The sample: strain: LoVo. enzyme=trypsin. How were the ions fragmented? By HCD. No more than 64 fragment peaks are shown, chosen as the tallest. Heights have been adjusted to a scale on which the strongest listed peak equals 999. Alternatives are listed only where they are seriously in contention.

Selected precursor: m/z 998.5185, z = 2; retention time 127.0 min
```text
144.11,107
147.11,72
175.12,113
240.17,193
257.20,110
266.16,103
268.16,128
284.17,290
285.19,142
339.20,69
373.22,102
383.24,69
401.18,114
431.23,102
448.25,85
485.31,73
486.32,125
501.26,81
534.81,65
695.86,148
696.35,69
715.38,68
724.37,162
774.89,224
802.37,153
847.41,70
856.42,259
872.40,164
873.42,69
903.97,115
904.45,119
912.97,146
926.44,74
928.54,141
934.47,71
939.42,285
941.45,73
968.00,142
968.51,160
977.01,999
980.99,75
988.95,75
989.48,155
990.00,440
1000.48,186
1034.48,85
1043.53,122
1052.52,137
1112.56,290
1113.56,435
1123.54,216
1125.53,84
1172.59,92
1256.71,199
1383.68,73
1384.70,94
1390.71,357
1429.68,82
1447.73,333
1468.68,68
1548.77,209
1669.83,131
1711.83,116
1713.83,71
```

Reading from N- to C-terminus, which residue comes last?
Lysine (K).

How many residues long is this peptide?
17 residues long.

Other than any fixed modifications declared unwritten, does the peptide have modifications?
Yes, specifically carbamylation on the N-terminus and carbamidomethylation on C12.

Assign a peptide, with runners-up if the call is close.
[Carbamyl]-KLYTGPGLAIHC[Carbamidomethyl]MQVHK
ID confidence: very high
Alternative assignments: -

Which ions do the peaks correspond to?
y1 at 147.11, y2 at 284.17, y3 at 383.24, y6 at 802.37, y7 at 939.42, y8 at 1052.52, y9 at 1123.54, y12 at 1390.71, y12++ at 695.86, y13 at 1447.73, y13++ at 724.37, y14 at 1548.77, y14++ at 774.89, y15 at 1711.83, y15++ at 856.42, y16++ at 912.97, b2 at 285.19, b3 at 448.25, y2-H2O at 266.16, y15-H2O++ at 847.41, y16-H2O++ at 903.97, y16-NH3++ at 904.45, b2-NH3 at 268.16, b3-NH3 at 431.23, a1 at 144.11, a2 at 257.20, precursor-NH3++ at 990.00, internal-PGLA at 339.20

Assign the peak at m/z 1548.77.
m/z 1548.77 = y14; the last 14 residues (TGPGLAIHCMQVHK), charge 1+.